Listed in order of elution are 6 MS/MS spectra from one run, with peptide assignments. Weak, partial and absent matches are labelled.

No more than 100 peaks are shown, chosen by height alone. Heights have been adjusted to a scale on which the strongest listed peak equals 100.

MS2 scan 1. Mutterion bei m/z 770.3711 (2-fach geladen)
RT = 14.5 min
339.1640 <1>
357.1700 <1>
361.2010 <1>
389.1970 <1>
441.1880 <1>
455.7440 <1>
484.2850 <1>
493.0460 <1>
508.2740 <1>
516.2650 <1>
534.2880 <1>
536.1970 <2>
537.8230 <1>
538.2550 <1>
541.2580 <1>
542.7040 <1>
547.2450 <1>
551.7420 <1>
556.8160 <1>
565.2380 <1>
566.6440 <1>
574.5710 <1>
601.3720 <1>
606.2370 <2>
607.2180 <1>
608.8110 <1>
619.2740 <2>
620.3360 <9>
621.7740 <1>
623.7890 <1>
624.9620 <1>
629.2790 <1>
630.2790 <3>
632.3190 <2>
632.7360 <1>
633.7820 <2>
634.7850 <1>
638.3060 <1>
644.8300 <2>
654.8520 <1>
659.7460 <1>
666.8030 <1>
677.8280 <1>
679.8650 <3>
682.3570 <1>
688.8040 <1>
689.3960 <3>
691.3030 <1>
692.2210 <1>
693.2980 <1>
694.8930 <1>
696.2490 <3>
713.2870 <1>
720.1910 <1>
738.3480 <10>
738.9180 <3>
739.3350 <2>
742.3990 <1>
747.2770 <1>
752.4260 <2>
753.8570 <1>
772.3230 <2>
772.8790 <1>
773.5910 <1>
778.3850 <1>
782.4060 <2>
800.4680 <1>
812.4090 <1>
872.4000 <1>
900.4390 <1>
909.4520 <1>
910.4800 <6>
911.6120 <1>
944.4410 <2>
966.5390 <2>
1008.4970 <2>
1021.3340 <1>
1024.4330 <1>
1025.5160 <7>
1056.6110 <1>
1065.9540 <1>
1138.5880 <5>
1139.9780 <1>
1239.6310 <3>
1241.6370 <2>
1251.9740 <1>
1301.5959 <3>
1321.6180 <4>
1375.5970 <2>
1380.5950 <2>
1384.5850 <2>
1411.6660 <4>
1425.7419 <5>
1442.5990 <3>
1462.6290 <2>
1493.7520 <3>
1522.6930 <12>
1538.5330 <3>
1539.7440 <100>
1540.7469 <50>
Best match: none found

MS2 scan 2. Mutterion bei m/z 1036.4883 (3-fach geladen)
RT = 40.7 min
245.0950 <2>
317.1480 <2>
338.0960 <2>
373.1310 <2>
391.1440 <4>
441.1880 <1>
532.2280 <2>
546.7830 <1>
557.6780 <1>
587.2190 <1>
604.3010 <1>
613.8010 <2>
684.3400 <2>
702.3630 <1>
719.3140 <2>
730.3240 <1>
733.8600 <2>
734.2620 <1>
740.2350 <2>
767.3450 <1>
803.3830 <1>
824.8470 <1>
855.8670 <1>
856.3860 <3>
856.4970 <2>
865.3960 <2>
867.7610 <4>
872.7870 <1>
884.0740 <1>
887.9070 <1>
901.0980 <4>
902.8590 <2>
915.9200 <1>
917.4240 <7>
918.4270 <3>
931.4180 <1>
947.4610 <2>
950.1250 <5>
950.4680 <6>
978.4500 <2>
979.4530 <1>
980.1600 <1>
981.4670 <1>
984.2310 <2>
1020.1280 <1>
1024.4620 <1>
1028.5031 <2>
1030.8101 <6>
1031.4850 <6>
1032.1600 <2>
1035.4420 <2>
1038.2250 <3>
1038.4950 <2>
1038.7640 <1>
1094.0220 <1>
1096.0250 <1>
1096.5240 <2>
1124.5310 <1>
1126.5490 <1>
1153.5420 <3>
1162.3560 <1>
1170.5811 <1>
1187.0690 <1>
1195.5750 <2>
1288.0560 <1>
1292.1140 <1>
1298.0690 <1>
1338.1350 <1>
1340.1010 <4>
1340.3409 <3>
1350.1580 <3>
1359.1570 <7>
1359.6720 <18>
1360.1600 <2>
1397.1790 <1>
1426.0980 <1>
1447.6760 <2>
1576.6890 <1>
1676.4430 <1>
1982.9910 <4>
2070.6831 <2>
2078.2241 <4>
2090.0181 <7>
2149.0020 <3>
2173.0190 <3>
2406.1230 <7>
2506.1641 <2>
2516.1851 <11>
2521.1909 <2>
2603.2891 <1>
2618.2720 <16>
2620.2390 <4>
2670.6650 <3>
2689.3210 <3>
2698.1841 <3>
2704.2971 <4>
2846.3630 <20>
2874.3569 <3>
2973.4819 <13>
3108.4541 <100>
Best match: no peptide assigned

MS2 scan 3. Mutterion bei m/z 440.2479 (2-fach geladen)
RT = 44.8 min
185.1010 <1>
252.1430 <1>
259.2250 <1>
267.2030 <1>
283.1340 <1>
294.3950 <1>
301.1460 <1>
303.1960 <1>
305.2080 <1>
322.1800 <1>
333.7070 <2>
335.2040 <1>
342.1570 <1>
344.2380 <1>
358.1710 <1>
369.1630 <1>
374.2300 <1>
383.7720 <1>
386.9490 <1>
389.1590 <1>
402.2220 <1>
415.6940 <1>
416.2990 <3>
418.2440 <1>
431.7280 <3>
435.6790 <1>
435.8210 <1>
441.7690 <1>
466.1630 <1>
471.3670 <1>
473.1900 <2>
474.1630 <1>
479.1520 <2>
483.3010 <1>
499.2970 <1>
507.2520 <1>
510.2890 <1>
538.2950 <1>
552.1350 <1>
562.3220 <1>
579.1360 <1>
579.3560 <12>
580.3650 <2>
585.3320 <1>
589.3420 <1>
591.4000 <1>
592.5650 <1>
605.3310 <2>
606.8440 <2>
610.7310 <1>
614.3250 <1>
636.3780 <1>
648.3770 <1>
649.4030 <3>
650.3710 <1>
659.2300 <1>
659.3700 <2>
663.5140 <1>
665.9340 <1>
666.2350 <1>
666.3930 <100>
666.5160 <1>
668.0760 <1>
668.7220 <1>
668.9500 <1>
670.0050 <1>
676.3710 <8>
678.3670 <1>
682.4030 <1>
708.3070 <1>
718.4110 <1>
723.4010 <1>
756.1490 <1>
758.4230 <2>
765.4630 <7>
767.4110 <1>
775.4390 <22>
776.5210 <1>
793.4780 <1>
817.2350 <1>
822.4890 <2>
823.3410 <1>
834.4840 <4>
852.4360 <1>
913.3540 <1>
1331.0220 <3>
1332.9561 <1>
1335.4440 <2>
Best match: not identified

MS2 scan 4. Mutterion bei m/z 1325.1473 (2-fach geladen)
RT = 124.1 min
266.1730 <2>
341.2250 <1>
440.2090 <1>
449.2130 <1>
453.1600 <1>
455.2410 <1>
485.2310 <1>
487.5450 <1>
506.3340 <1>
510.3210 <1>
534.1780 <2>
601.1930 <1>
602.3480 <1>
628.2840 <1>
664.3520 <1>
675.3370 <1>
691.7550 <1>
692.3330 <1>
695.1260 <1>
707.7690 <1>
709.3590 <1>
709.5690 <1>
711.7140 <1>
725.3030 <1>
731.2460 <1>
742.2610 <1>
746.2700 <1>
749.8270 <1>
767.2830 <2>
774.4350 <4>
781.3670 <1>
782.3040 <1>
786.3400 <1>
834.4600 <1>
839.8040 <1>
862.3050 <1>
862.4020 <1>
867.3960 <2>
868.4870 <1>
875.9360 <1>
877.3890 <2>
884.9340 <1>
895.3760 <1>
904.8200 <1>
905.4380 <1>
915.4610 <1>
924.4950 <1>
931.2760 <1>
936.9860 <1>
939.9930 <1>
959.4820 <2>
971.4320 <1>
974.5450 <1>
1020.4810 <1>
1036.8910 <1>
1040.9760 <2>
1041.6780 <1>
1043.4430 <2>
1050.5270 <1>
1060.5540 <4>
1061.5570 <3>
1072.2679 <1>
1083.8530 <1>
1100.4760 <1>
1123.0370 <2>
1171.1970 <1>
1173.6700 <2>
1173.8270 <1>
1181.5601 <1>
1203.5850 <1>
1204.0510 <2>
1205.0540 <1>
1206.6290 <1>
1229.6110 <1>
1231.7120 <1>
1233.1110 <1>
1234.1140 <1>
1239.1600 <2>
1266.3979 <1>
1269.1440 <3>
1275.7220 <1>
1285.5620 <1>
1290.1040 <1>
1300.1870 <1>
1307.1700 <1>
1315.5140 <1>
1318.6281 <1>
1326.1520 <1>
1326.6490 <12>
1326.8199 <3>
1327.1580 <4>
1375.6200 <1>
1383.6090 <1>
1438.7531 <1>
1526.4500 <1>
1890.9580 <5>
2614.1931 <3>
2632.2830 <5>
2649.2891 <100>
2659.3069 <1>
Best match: none found

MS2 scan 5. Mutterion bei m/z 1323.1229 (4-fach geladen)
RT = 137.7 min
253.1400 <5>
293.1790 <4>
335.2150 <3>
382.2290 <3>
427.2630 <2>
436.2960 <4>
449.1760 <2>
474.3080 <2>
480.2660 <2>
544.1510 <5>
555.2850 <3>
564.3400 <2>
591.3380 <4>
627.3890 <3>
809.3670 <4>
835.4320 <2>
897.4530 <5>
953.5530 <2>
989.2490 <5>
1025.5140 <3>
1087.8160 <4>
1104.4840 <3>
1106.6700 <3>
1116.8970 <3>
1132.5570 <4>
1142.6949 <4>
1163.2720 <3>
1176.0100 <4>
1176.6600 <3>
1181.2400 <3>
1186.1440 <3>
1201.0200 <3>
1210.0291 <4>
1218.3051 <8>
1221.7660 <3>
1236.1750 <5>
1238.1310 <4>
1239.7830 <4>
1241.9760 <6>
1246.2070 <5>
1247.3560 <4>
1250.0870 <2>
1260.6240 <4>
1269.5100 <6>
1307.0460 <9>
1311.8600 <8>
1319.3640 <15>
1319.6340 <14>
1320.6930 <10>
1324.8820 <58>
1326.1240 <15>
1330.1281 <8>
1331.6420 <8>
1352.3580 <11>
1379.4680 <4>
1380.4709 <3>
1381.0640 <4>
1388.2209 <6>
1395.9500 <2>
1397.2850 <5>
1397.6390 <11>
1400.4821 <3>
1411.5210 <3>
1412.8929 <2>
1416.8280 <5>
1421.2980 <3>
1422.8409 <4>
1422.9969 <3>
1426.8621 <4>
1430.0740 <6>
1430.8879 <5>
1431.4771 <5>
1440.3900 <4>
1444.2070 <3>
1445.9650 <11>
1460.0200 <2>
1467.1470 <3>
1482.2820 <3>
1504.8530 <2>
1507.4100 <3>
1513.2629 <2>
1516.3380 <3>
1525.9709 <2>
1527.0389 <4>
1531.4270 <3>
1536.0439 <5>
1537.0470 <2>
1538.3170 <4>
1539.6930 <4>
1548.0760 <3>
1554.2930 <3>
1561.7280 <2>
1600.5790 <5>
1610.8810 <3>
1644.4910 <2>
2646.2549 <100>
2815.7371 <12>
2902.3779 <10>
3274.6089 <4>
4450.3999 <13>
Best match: no reliable match

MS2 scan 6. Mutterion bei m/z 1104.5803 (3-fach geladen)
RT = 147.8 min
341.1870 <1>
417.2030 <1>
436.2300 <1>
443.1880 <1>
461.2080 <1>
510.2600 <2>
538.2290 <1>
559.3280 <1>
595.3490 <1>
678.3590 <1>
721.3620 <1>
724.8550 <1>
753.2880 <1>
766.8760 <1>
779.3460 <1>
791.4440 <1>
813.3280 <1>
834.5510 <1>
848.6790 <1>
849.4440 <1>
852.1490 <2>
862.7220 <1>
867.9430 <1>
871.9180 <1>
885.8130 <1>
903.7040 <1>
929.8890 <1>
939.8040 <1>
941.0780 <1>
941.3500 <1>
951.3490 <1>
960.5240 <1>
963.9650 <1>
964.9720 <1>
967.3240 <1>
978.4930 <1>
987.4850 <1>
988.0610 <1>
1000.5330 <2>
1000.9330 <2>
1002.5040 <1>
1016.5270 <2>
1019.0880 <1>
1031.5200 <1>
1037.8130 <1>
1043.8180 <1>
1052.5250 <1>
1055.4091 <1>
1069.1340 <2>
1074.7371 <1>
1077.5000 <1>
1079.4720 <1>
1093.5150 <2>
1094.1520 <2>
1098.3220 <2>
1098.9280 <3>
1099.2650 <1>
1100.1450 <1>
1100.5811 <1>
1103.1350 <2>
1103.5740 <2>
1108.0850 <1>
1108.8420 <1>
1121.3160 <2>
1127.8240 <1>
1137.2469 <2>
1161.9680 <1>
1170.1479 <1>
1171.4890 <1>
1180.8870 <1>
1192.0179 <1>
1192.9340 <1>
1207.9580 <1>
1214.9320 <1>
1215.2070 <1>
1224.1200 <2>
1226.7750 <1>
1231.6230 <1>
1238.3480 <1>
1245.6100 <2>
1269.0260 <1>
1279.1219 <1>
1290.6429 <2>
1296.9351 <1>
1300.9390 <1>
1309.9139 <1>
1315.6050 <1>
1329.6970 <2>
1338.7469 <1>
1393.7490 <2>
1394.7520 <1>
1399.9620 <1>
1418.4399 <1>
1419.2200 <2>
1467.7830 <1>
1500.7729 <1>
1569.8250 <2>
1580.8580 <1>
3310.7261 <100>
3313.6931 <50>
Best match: not identified

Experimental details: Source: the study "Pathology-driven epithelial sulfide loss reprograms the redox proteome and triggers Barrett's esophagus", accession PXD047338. Sample from Homo sapiens. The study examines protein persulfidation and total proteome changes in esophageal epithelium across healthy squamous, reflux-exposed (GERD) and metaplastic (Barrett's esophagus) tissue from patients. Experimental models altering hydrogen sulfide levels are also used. Recorded for this sample: material: esophageal biopsy. Peptides were generated by digestion with trypsin. The spectra were recorded on timsTOF Pro 2.